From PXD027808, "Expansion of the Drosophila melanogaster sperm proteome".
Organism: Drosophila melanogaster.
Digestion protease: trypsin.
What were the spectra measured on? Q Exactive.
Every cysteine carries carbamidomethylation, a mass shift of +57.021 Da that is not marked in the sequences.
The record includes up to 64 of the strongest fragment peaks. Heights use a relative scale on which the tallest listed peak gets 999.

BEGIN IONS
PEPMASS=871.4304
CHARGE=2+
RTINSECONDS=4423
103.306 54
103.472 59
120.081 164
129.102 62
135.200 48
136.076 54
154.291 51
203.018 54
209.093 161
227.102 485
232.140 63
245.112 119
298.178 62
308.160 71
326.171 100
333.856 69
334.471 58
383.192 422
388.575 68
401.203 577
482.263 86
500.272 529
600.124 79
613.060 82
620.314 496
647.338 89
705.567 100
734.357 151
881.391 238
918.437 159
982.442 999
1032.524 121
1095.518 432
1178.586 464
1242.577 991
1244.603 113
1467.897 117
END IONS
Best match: (ac)-TTVGVFITM(ox)NPGYAGR
ID confidence: probable, 85%
Could also be: n/a
Precursor error: -2.4 ppm
Matched intensity: 70%
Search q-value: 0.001
Protein's organism: Drosophila melanogaster
Observed mass: 1740.846 Da
Order not shown by the fragments: T1-T2, V3-G4, P11-A14, G15-R16
Annotation: 120.081 imm. F | 136.076 imm. Y | 227.102 b2-H2O | 232.140 y2 | 245.112 b2 | 326.171 b3-H2O | 383.192 b4-H2O | 401.203 b4 | 482.263 b5-H2O | 500.272 b5 | 620.314 y6 | 647.338 b6 | 734.357 y7 | 881.391 y8 | 918.437 y9-CH4SO | 982.442 y9 | 1095.518 y10 | 1178.586 y11-CH4SO